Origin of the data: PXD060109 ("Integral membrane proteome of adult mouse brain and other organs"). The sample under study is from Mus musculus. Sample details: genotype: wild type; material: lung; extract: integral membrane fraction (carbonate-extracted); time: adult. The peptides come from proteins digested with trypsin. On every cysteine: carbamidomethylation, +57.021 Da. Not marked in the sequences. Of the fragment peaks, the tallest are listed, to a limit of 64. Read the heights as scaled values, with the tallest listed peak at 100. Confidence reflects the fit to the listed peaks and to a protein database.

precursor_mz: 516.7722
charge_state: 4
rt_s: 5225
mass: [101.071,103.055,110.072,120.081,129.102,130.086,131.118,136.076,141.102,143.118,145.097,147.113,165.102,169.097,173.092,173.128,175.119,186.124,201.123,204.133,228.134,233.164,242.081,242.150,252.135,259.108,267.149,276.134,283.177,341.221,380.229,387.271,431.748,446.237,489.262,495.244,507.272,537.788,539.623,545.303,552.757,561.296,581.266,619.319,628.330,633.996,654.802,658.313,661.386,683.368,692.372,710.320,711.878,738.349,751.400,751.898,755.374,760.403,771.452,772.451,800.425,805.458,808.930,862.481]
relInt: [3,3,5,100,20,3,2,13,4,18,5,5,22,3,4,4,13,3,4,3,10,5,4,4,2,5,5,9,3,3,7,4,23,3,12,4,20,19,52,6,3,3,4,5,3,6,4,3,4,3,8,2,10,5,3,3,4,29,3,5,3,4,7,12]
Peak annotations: {"101.07": "immonium Q", "120.08": "immonium F", "136.08": "immonium Y", "141.10": "internal AP-28", "145.10": "internal TA-28", "169.10": "internal AP", "173.09": "internal TA", "175.12": "y1", "186.12": "internal GK", "252.14": "internal PPG", "259.11": "b2-17", "276.13": "b2", "283.18": "internal PGK", "380.23": "internal PPGK", "387.27": "y3", "431.75": "y7(2+)", "446.24": "internal PGKY", "489.26": "y8(2+)", "507.27": "y13(3+)", "537.79": "y9(2+)", "539.62": "y14(3+)", "619.32": "y10(2+)", "683.37": "y11(2+)", "711.88": "y12(2+)", "751.40": "y13-18(2+)", "751.90": "y13-17(2+)", "760.40": "y13(2+)", "808.93": "y14(2+)", "862.48": "y7"}
ID: FQTAPPGKYPN[+0.9840]GFRDVLR - firm, 99%
Modified residues: deamidation on N11; Formula: C95H142N26O26; Theoretical neutral mass: 2063.0589 Da; Precursor mass error: +0.4 ppm; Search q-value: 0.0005; Protein's organism: Mus musculus; Residues the ladder does not order: F1-Q2, T3-A4, G12-D15, V16-L17